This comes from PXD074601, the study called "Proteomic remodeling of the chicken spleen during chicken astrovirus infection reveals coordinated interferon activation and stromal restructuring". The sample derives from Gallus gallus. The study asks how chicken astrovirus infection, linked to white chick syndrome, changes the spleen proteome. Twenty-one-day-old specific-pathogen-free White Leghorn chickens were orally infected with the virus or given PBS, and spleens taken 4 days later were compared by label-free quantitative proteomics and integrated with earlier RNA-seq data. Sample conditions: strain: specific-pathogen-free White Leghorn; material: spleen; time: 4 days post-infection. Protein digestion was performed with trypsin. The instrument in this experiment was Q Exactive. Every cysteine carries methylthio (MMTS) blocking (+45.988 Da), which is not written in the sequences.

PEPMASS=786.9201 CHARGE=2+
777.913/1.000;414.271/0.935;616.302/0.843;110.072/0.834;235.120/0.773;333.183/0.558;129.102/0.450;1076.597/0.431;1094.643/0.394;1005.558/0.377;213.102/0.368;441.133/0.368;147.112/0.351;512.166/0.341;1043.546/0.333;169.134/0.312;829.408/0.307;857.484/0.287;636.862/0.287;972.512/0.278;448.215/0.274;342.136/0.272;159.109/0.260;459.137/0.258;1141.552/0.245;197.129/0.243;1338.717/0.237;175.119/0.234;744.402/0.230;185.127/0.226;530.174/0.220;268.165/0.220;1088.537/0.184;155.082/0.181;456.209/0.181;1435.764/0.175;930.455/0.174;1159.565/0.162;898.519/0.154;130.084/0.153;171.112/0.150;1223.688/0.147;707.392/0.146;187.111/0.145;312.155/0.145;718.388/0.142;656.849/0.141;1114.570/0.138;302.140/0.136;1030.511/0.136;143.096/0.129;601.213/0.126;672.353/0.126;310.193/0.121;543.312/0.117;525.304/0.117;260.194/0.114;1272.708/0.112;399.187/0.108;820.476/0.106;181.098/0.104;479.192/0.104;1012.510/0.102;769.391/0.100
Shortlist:
1. HPDEPVLLEEPGIK 99%
Mods: none
Elemental formula: C71H113N17O23
Precursor mass error: +3.9 ppm
Explained intensity: 42%
Backbone bonds with an ion: 10 of 13
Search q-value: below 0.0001
Source protein: Aldo-keto reductase family 1 member A1 (AKR1A1, Q5ZK84)
Taxon: Gallus gallus
Neutral mass: 1571.826 Da
Order taken from the database: P5-V6, P11-G12
What each peak is:
ion	m/z
y1	147.112
y2	260.194
y4	414.271
y5	543.312
y6	672.353
y8	898.519
y10	1094.643
y11	1223.688
y12	1338.717
y13	1435.764
y13²⁺	718.388
b2	235.120
b4	479.192
b9	1030.511
b10	1159.565
y1-H2O	129.102
y1-NH3	130.084
y5-H2O	525.304
b9-H2O	1012.510
b10-H2O	1141.552
precursor-H2O²⁺	777.913
internal-PGI	268.165
imm. H	110.072